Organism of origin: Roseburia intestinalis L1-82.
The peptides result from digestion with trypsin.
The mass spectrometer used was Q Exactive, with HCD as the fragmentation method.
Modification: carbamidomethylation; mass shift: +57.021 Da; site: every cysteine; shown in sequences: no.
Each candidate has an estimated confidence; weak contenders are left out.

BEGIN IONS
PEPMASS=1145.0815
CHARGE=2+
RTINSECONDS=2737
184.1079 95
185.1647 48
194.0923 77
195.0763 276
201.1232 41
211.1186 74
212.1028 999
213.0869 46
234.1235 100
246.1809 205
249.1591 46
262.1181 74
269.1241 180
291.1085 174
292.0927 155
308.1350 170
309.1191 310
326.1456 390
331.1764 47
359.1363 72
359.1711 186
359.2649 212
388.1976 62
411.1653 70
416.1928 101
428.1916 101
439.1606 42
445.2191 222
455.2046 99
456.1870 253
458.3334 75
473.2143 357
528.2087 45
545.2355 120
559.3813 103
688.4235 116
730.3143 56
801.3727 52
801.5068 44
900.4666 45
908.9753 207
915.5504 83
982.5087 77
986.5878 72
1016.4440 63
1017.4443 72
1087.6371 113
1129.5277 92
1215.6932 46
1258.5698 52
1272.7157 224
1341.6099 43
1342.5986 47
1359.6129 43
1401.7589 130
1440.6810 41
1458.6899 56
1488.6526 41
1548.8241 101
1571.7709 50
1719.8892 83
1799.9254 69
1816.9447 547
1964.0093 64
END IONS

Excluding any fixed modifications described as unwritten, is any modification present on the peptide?
None.

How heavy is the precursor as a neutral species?
From (m/z − 1.00728) × 2 we get 2288.148 Da.

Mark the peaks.
212.1028 b(2); 1816.9447 y(17); 326.1456 b(3); 473.2143 b(4); 309.1191 b(3)-NH3; 195.0763 b(2)-NH3; 456.1870 b(4)-NH3; 1272.7157 y(12); 445.2191 a(4); 359.2649 y(3); 908.9753 y(17)^2+; 246.1809 y(2); 359.1711 internal-PNF; 269.1241 internal-PGN; 308.1350 b(3)-H2O; 1401.7589 y(13); 545.2355 internal-PGNFE; 688.4235 y(6); 1087.6371 y(10); 559.3813 y(5); 1548.8241 y(14); 416.1928 internal-NFPG; 234.1235 internal-NF-CO; 455.2046 b(4)-H2O; 184.1079 a(2); 1719.8892 y(16); 915.5504 y(8); 194.0923 b(2)-H2O; 982.5087 y(18)^2+; 458.3334 y(4); 262.1181 internal-NF; 1017.4443 b(9); 986.5878 y(9); 1799.9254 y(17)-NH3; 1964.0093 y(18); 1215.6932 y(11); 900.4666 y(17)-NH3^2+; 801.5068 y(7); 201.1232 internal-TV; 1488.6526 b(14)

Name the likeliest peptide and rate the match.
NPNFPGNFEGQTANIETVIVK
Conf.: 99%

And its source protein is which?
ABC transporter, substrate-binding protein, family 5 (RIL182_03276, C7G7D7), residues 292 to 312.